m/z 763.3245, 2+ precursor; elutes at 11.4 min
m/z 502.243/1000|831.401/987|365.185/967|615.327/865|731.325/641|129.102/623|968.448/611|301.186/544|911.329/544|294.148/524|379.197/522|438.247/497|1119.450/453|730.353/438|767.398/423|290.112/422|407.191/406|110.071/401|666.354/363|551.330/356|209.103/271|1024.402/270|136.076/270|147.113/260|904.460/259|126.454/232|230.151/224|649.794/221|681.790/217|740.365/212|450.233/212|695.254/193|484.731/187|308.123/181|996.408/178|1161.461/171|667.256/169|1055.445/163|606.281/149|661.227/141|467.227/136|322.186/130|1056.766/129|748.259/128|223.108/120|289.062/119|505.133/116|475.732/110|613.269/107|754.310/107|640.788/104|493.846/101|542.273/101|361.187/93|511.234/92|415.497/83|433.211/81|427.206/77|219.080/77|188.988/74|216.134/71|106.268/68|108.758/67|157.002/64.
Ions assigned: 110.071 imm H, 129.102 y(1)-H2O, 136.076 imm Y, 147.113 y(1), 209.103 internal-HA, 219.080 internal-AM(+15.99), 223.108 a(2), 230.151 y(2)-CH4SO, 289.062 internal-C(+47.98)H, 290.112 b(3)-H2O, 294.148 y(2), 301.186 y(3)-CH4SO, 308.123 b(3), 322.186 internal-LHA, 365.185 y(3), 379.197 a(4), 407.191 b(4), 438.247 y(4)-CH4SO, 467.227 internal-HTDL, 475.732 y(8)-H2O 2+, 484.731 y(8) 2+, 502.243 y(4), 505.133 internal-C(+47.98)HTD, 551.330 y(5)-CH4SO, 615.327 y(5), 649.794 y(12)-CH4SO 2+, 666.354 y(6)-CH4SO, 681.790 y(12) 2+, 730.353 y(6), 731.325 parent-CH4SO 2+, 754.310 parent-H2O 2+, 767.398 y(7)-CH4SO, 831.401 y(7), 904.460 y(8)-CH4SO, 996.408 a(9), 1024.402 b(9), 1119.450 y(9), 1161.461 b(10)
Peptide call: YSGVC(+47.98)HTDLHAM(+15.99)K
How sure: strong
Lower-ranked matches: none
Calculated mass: 1524.6337 Da; Precursor mass error: +0.5 ppm; Bonds covered: 11 of 12; Protein: alcohol dehydrogenase (SMACR_02442, A0A8S8ZTK0); Protein's organism: Sordaria macrospora; Observed mass: 1524.634 Da; Order not fixed by the main ion series: S2-G3

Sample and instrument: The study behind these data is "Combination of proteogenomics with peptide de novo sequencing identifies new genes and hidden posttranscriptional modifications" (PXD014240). The sample was sourced from Sordaria macrospora. Experimental condition: strain: R19027 (wild type); genotype: wild type; genome: PRJNA391581; material: mycelium; time: 7 days; medium: BMM liquid medium; method: trypsin digestion, pH 8. Proteins were digested with trypsin.